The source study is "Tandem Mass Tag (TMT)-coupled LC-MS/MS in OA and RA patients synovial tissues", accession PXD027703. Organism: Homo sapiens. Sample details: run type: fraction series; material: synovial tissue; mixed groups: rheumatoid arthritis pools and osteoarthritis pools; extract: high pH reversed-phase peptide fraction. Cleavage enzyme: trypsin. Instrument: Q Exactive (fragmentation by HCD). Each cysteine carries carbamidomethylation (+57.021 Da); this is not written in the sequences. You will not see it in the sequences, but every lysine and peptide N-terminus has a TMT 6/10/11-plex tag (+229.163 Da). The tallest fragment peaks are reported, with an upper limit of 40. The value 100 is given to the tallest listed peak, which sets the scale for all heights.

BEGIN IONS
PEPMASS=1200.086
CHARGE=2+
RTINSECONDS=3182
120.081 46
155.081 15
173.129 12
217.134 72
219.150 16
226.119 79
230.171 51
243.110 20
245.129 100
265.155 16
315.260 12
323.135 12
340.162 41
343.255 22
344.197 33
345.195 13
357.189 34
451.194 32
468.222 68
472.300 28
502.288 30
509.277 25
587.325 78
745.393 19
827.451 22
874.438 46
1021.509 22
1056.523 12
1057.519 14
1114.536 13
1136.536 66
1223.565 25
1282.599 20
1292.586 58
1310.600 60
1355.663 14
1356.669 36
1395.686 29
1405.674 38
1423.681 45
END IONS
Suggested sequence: LEDGTEFDSSLPQNQPFVF - almost certain, 99%
Mods: only the fixed ones
Calculated mass: 2398.1532 Da
Intensity explained: 80%
Protein match: Peptidyl-prolyl cis-trans isomerase FKBP2 (FKBP2, P26885)
Species: Homo sapiens
Measured neutral mass: 2398.157 Da
Order not fixed by the main ion series: G4-T5, P12-Q15, P16-F17, V18-F19
Interpreted peaks: immonium F (120.08); int(PF-CO) (217.13); int(PQ) (226.12); tag ion (230.17); int(QN) (243.11); int(PF) (245.13); y2 (265.16); a1 (315.26); int(PQN) (340.16); b1 (343.26); int(PFV) (344.20); int(PQNQ) (468.22); b2 (472.30); y4 (509.28); b3 (587.33); b5 (745.39); b6 (874.44); b7 (1021.51); b8 (1136.54); b9 (1223.57); a10 (1282.60); b10-H2O (1292.59); b10 (1310.60); a11 (1395.69); b11-H2O (1405.67); b11 (1423.68)